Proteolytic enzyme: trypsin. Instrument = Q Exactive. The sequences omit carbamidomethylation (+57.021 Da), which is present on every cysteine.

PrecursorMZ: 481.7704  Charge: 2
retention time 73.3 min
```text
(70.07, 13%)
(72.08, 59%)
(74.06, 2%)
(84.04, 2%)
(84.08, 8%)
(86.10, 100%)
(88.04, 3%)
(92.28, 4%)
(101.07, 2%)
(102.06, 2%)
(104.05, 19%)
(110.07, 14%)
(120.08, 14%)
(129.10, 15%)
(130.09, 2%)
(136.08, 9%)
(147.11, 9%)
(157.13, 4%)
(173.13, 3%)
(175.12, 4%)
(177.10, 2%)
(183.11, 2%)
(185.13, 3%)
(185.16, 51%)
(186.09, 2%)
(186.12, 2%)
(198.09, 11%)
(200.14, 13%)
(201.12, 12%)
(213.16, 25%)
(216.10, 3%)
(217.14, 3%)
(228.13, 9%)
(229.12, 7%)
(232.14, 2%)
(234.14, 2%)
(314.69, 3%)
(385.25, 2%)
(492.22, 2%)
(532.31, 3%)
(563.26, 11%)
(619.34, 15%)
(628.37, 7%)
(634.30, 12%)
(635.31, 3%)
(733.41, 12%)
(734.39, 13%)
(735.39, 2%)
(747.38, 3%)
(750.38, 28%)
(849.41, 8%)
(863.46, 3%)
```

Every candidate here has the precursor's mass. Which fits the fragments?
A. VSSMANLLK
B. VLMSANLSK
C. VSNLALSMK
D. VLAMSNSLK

B fits best. Matched b and y ions stand at 2 for A, 7 for B, 2 for C and 4 for D.

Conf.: 0.99
Ion assignments:
  72.08 Imm-V
  84.08 Imm-K-17
  86.10 Imm-L/I
  104.05 Imm-M
  129.10 y1-18
  130.09 y1-17
  147.11 y1
  173.13 int. LS-28
  183.11 int. LS-18
  185.16 a2
  186.09 int. AN
  200.14 int. NL-28
  201.12 int. LS
  213.16 b2
  228.13 int. NL
  234.14 y2
  532.31 y5
  619.34 y6
  750.38 y7
  863.46 y8